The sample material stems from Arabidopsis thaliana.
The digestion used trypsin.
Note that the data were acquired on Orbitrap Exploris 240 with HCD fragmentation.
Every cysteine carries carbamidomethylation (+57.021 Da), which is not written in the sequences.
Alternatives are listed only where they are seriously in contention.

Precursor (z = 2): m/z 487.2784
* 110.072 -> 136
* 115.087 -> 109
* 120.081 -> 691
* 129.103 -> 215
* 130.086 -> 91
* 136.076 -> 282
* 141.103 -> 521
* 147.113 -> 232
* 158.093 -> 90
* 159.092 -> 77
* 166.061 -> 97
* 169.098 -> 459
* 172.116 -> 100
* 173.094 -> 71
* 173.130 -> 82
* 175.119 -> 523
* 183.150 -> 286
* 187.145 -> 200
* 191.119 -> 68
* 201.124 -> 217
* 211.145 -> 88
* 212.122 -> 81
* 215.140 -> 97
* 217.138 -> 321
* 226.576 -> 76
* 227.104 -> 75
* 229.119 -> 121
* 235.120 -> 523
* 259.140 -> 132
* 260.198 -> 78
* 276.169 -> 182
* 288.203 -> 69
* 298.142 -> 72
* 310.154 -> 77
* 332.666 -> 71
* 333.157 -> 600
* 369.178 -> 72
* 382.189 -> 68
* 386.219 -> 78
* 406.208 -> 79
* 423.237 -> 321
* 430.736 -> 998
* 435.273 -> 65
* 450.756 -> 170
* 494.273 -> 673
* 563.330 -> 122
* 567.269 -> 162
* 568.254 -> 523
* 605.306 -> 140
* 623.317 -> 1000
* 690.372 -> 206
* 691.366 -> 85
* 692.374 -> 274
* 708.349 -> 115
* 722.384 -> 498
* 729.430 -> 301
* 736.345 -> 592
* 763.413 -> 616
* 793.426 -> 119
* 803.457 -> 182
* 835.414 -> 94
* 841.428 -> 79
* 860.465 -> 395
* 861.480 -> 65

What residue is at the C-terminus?
Arginine, written R.

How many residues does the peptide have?
Peptide length = 8 residues.

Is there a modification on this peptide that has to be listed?
No, none to report.

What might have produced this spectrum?
IPAEQFLR (99%)

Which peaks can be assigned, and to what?
120.081 imm. F; 158.093 y1-NH3; 175.119 y1; 183.150 a2; 211.145 b2; 288.203 y2; 298.142 internal-PAE; 430.736 y7²⁺; 435.273 y3; 563.330 y4; 692.374 y5; 763.413 y6; 860.465 y7

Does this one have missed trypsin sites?
Missed cleavages: none.